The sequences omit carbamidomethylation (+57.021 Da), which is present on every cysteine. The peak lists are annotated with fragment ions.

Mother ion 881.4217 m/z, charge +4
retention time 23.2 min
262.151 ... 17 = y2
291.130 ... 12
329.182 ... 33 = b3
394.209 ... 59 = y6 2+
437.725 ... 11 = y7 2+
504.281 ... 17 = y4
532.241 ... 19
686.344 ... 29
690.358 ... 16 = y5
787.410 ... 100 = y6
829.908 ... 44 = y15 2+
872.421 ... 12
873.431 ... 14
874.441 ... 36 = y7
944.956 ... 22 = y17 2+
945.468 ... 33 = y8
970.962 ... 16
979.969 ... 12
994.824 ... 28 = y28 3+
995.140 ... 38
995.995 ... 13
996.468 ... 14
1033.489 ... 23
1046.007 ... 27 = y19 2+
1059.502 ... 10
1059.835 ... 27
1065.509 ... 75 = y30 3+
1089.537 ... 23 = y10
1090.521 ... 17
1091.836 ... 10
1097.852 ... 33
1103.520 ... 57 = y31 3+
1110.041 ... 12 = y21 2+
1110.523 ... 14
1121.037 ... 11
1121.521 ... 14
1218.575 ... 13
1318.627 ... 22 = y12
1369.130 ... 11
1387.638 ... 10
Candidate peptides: {"TLNPDPLHASEEGATTTEPKDTQGSASPWLESR": "90%"}
Molecular formula: C149H232N42O57 | Calculated mass: 3521.6546 Da | Precursor error: +0.9 ppm | Taxon: Myxococcus xanthus | Order not shown by the fragments: T1-L2, P4-D5, P6-E12, G13-A14, T17-E18, P19-D21, T22-Q23, G24-S25, L30-E31, S32-R33

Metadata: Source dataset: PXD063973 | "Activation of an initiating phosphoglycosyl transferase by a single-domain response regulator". The sample was sourced from Myxococcus xanthus DK 1622. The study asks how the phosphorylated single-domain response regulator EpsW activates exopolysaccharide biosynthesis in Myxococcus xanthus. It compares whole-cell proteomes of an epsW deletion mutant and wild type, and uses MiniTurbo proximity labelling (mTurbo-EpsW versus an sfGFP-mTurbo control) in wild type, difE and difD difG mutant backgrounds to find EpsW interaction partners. Sample conditions: strain: DK1622 background; material: cells. Digestion: trypsin. Instrument used: Orbitrap Exploris 480. Fragmentation used: HCD.